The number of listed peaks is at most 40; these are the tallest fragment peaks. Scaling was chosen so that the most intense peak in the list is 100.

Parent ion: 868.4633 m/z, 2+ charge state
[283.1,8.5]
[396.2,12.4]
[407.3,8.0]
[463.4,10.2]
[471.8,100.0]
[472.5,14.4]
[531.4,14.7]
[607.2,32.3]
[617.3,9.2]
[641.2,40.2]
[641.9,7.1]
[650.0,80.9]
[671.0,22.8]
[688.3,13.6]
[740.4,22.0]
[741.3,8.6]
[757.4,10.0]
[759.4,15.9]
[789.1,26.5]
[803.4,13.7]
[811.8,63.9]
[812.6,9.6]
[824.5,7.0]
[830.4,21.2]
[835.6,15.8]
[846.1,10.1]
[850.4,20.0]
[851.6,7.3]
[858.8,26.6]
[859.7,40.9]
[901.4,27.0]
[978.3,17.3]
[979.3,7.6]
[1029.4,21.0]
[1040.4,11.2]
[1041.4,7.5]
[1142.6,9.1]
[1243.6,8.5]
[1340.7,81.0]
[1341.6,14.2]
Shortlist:
- IPGQPTLQAAAANEGAAR	0.99
Elemental formula: C73H122N24O25
Mass error: +6.2 ppm
Explained intensity: 42%
Bonds covered: 10 of 17
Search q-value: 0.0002
Measured neutral mass: 1734.912 Da
Fragment ions: 396.2 b4 | 617.3 y6 | 671.0 y14++ | 688.3 y7 | 759.4 y8 | 811.8 y17++ | 830.4 y9 | 835.6 b8 | 859.7 prec-H2O++ | 901.4 y10 | 1029.4 y11 | 1142.6 y12 | 1243.6 y13 | 1340.7 y14 | 1341.6 y14 isotope

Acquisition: The sample comes from Acidithiobacillus caldus. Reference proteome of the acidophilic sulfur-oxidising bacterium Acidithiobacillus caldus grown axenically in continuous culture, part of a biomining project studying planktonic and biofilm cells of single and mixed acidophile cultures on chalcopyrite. Sample details: strain: DSM 8584; genome: GCF_000175575.2; setting: axenic continuous culture, 38 °C; medium: Mackintosh basal salt medium with 5 mM potassium tetrathionate, pH 2.0. For digestion, trypsin was used. Spectra were recorded on LTQ Orbitrap Elite using CID fragmentation. Low-resolution MS/MS; allow 0.5 m/z on fragment masses.